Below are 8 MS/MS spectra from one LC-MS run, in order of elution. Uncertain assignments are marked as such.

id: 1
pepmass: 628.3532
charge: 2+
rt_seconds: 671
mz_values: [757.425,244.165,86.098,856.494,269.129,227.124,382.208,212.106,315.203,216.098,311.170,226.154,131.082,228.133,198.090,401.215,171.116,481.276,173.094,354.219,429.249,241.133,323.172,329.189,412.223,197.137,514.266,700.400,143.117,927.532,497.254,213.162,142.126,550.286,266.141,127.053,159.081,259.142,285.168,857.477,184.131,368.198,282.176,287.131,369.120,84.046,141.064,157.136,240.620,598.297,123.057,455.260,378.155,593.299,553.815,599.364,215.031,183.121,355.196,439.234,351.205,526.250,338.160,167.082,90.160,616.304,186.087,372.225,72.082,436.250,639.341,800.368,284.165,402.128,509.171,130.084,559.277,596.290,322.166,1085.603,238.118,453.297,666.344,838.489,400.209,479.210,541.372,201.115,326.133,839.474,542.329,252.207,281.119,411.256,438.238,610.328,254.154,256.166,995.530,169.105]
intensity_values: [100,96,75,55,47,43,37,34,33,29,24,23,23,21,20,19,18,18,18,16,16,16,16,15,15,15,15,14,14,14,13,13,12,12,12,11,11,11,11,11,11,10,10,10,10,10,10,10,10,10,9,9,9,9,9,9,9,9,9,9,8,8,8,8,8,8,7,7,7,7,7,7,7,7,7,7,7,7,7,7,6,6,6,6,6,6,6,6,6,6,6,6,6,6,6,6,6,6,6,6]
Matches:
- LGGTAVGTGLNAPK (0.99)
Chemical formula: C54H94N16O18
Measured neutral mass: 1254.692 Da
Fragment assignments: y2 = 244.17, y3 = 315.20, y4 = 429.25, y5 = 542.33, y6 = 599.36, y7 = 700.40, y8 = 757.43, y9 = 856.49, y10 = 927.53, y12 = 1085.60, b2 = 171.12, b3 = 228.13, b4 = 329.19, b5 = 400.21, y1-NH3 = 130.08, y2-H2O = 226.15, y4-NH3 = 412.22, y9-H2O = 838.49, y9-NH3 = 839.47, y10-H2O 2+ = 455.26, b4-H2O = 311.17, b5-H2O = 382.21, b6-H2O = 481.28, b8-H2O = 639.34, b12-NH3 = 995.53, a2 = 143.12, a5 = 372.23, internal GT-CO = 131.08, internal GT-H2O = 141.06, internal GT = 159.08, internal TA = 173.09, internal NA = 186.09, internal GGT-H2O = 198.09, internal GGT = 216.10, immonium V = 72.08, immonium L/I = 86.10

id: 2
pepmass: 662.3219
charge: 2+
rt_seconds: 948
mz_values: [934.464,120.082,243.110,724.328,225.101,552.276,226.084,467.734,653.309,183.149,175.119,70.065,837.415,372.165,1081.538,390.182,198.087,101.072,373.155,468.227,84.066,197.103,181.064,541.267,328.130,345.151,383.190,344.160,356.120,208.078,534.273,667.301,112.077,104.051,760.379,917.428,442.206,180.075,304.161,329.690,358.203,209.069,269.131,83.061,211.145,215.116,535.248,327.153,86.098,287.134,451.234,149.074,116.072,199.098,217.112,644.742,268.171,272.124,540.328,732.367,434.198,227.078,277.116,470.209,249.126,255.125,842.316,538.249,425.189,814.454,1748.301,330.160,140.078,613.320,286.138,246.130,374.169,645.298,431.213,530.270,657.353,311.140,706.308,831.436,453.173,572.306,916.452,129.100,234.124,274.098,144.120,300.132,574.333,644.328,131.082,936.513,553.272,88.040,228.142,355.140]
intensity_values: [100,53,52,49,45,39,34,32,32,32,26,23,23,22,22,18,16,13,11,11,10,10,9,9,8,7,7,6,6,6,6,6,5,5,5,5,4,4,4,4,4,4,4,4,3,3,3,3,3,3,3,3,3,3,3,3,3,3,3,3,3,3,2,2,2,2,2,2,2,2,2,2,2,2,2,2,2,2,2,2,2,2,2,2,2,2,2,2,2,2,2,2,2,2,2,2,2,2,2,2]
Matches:
- QNFPIGDTFER (0.99)
Chemical formula: C59H86N16O19
Measured neutral mass: 1322.629 Da
Fragment assignments: y1 = 175.12, y2 = 304.16, y3 = 451.23, y4 = 552.28, y5 = 667.30, y6 = 724.33, y7 = 837.42, y8 = 934.46, y8 2+ = 467.73, y9 = 1081.54, y9 2+ = 541.27, b2 = 243.11, b3 = 390.18, b6 = 657.35, y2-NH3 = 287.13, y3-NH3 = 434.20, y4-H2O = 534.27, y4-NH3 = 535.25, y6-H2O = 706.31, y8-H2O = 916.45, y8-NH3 = 917.43, b2-H2O = 225.10, b2-NH3 = 226.08, b3-H2O = 372.17, b3-NH3 = 373.16, b4-NH3 = 470.21, a1 = 101.07, a2 = 215.12, parent-H2O 2+ = 653.31, internal PI-CO = 183.15, internal PI = 211.15, internal TF = 249.13, internal PIG = 268.17, internal FE = 277.12, internal IGD = 286.14, internal PIGD = 383.19, immonium P = 70.07, immonium L/I = 86.10, immonium D = 88.04, immonium F = 120.08, y4 M+1 = 553.27

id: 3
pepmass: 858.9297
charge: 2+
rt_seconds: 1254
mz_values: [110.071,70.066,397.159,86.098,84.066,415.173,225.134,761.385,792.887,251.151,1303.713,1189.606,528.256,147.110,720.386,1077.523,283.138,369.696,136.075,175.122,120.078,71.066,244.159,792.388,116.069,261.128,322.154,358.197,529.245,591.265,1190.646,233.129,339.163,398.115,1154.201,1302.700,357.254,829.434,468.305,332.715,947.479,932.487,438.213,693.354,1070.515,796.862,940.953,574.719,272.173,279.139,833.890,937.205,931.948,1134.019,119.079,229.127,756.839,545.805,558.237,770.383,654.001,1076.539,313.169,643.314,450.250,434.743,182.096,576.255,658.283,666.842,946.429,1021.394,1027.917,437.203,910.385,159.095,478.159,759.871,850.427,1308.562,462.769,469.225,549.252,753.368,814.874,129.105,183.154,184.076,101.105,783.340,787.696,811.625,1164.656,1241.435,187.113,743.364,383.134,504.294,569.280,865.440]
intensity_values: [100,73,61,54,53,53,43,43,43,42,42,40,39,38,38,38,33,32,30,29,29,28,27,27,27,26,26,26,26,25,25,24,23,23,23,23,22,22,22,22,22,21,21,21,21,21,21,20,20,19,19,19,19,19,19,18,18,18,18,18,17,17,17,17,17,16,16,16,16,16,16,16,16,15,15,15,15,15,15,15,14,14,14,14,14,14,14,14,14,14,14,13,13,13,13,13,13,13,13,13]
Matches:
- NYHLLESVQESLER (0.99)
Chemical formula: C74H117N21O26
Measured neutral mass: 1715.845 Da
Fragment assignments: y1 = 175.12, y4 = 504.29, y6 = 761.39, y8 = 947.48, y9 = 1076.54, y10 = 1189.61, y11 = 1302.70, y12 2+ = 720.39, b3 = 415.17, b4 = 528.26, b6 = 770.38, y6-H2O = 743.36, y11-NH3 2+ = 643.31, y13-H2O 2+ = 792.89, b3-H2O = 397.16, b6-NH3 = 753.37, parent-NH3 2+ = 850.43, immonium L/I = 86.10, immonium H = 110.07, immonium Y = 136.08

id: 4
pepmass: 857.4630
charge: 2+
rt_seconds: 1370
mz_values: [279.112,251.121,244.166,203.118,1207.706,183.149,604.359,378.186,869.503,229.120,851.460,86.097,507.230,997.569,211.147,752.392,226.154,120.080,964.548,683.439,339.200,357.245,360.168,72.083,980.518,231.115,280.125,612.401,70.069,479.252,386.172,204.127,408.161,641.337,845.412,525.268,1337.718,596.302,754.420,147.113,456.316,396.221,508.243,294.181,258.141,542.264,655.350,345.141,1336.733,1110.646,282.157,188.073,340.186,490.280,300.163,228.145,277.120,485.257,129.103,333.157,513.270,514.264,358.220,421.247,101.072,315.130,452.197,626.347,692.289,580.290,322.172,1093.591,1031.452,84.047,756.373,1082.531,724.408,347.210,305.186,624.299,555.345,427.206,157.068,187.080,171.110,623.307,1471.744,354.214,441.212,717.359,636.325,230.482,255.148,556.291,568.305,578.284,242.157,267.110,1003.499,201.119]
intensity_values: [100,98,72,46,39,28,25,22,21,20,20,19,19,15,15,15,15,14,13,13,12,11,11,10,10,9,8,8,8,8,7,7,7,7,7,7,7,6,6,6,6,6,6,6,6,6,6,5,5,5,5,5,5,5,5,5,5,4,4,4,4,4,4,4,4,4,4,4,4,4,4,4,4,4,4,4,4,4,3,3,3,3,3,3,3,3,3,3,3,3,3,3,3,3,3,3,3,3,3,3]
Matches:
- FMVEPIQGEAGVVIPK (0.99)
Chemical formula: C79H128N18O22S
Measured neutral mass: 1712.911 Da
Fragment assignments: y1 = 147.11, y2 = 244.17, y3 = 357.25, y4 = 456.32, y6 = 612.40, y7 = 683.44, y9 = 869.50, y10 = 997.57, y11 = 1110.65, y12 = 1207.71, y12 2+ = 604.36, y13 = 1336.73, b2 = 279.11, b3 = 378.19, b4 = 507.23, b6 = 717.36, b7 = 845.41, b9 = 1031.45, y1-H2O = 129.10, y2-H2O = 226.15, y9-H2O = 851.46, y10-NH3 = 980.52, y10-H2O 2+ = 490.28, y11-NH3 = 1093.59, b3-H2O = 360.17, a2 = 251.12, a9 = 1003.50, internal PI-CO = 183.15, internal VE-CO = 201.12, internal MV-CO = 203.12, internal PI = 211.15, internal VE = 229.12, internal MV = 231.12, internal QGE = 315.13, internal EPI-H2O = 322.17, internal PIQ = 339.20, internal EPI = 340.19, internal PIQG = 396.22, internal PIQGE = 525.27, internal PIQGEA = 596.30, immonium V = 72.08, immonium E-H2O = 84.05, immonium L/I = 86.10, immonium Q = 101.07, immonium F = 120.08, y13 M+1 = 1337.72

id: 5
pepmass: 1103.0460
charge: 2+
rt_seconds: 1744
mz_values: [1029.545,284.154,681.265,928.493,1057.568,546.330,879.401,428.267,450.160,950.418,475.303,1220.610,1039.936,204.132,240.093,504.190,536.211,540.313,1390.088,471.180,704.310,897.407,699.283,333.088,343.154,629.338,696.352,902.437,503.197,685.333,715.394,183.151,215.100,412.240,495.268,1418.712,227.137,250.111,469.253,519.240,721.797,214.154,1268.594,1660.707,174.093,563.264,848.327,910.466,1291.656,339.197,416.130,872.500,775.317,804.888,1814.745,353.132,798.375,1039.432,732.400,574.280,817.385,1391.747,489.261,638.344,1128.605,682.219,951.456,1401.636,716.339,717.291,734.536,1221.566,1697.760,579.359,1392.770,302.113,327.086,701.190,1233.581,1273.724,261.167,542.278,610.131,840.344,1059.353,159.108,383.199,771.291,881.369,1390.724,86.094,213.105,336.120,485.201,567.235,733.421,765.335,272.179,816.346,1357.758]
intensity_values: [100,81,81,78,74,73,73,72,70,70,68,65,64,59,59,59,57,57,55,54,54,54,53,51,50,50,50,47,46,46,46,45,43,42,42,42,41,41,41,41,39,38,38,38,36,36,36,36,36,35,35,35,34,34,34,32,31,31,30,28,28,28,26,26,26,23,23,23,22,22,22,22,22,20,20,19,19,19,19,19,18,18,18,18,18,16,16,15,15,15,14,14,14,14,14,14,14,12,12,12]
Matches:
- NSWDNVVVAYEPVWAIGTGK (0.99)
Chemical formula: C102H149N25O30
Measured neutral mass: 2204.077 Da
Fragment assignments: y2 = 204.13, y5 = 475.30, y6 = 546.33, y7 = 732.40, y9 = 928.49, y10 = 1057.57, y11 = 1220.61, y12 = 1291.66, y13 = 1390.72, b4 = 503.20, y7-NH3 = 715.39, b6-NH3 = 699.28, b8-NH3 = 897.41, a2 = 174.09, internal PVW = 383.20, immonium L/I = 86.09

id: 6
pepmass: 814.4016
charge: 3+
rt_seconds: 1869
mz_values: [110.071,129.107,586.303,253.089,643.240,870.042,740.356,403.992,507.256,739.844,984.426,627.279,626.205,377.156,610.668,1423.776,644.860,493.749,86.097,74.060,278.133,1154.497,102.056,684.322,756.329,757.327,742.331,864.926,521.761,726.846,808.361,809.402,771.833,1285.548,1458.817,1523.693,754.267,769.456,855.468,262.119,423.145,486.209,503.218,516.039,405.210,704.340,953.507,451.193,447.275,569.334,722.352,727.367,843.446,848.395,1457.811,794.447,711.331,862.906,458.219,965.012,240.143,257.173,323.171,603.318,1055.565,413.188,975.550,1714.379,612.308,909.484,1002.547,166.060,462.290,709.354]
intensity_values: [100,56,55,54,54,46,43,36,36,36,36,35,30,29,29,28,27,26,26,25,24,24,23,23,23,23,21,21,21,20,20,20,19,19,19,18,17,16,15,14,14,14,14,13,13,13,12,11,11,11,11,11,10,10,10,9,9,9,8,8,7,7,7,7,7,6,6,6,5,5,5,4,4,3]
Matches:
- HDNFEIVEGLMTTVHAVTATQK (0.70)
Measured neutral mass: 2440.183 Da
Fragment assignments: y1 2+ = 74.06, y8 = 855.47, y10 = 1055.57, y14 = 1457.81, y16 2+ = 843.45, b2 = 253.09, b5 = 643.24, b6 = 756.33, b8 = 984.43, b10 = 1154.50, b11 = 1285.55, b5-NH3 = 626.21, immonium L/I = 86.10, immonium E = 102.06, immonium H = 110.07

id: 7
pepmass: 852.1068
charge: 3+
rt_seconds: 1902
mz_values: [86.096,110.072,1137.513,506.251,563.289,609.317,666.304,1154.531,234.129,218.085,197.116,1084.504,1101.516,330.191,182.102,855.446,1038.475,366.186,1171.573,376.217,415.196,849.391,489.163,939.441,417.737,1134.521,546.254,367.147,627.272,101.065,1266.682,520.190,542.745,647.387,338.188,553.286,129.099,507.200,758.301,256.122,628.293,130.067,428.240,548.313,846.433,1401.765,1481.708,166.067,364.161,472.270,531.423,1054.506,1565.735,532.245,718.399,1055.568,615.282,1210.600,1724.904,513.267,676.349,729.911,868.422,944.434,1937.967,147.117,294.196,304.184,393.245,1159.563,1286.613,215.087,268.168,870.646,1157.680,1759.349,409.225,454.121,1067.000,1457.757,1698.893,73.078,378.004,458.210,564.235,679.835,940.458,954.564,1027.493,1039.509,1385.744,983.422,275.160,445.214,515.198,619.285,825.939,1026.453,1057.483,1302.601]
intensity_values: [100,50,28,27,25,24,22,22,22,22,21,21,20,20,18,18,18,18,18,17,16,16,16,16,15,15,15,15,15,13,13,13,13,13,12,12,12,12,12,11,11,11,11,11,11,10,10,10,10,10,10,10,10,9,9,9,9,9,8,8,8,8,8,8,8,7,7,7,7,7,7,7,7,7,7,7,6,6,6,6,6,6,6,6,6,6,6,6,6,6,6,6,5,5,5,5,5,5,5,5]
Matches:
- IHDNFEIVEGLMTTVHAVTATQK (0.99)
Chemical formula: C112H180N30O36S
Measured neutral mass: 2553.299 Da
Fragment assignments: y1 = 147.12, y2 = 275.16, y3 = 376.22, y5 = 548.31, y6 = 647.39, y7 = 718.40, y8 = 855.45, y8 2+ = 428.24, y9 = 954.56, y10 = 1055.57, y14 = 1457.76, b3 = 366.19, b5 = 627.27, b10 = 1154.53, b19 2+ = 1054.51, y1-H2O = 129.10, b10-NH3 = 1137.51, b13-H2O = 1481.71, a3 = 338.19, parent-NH3 3+ = 846.43, immonium L/I = 86.10, immonium H = 110.07

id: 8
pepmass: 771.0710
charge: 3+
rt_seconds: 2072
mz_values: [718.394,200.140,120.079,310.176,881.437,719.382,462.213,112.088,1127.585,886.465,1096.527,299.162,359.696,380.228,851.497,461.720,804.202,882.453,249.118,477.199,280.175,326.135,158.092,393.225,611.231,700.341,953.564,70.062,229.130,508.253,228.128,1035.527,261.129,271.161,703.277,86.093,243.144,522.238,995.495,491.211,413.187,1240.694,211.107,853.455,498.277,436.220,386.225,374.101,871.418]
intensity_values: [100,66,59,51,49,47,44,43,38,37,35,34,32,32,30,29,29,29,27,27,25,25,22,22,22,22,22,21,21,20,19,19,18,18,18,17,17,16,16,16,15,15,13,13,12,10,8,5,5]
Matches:
- NLASGGAAGATSLLFVYPLDFAR (0.90)
Chemical formula: C106H163N27O31
Measured neutral mass: 2310.191 Da
Fragment assignments: y3 = 393.23, y4 = 508.25, y6 = 718.39, y6 2+ = 359.70, y7 = 881.44, y9 = 1127.59, y10 = 1240.69, b2 = 228.13, b3 = 299.16, b11 = 871.42, y1-NH3 = 158.09, y2-NH3 = 229.13, y4-NH3 = 491.21, b2-NH3 = 211.11, a2 = 200.14, immonium P = 70.06, immonium R-NH3 = 112.09, immonium F = 120.08, y7 M+1 = 882.45

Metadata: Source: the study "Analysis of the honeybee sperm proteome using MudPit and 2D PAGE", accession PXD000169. The sample derives from Apis mellifera. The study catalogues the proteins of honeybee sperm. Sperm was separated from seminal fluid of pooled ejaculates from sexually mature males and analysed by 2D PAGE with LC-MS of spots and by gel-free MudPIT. Conditions of this sample: material: sperm; time: adult male, 2-3 weeks after emergence; method: MudPIT, strong cation exchange then C18, Agilent QTOF. The digestion used trypsin.